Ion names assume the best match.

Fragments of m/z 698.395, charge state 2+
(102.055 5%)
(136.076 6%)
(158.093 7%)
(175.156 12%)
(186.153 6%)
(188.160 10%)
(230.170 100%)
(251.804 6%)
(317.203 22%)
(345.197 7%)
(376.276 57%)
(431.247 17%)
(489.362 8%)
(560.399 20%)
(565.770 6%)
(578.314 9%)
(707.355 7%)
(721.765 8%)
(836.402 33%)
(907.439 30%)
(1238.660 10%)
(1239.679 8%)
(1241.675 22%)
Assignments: 376.276 is y1, 489.362 is y2, 560.399 is y3, 317.203 is b1, 431.247 is b2, 578.314 is b3, 707.355 is b4, 836.402 is b5, 907.439 is b6, 102.055 is Imm-E, 230.170 is tag ion
What it could be:
* [TMT6plex]-SNFEEALK[TMT6plex] (confidence 99%)
Calculated mass: 1394.7811 Da
Share of listed intensity explained: 74%
Backbone bonds with an ion: 7 of 7
Order taken from the database: none

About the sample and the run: The sample analysed here came from Danio rerio. Experimental condition: material: testis; time: 21 days exposure. Enzymatic digestion was performed using trypsin. Acquisition was done on Q Exactive.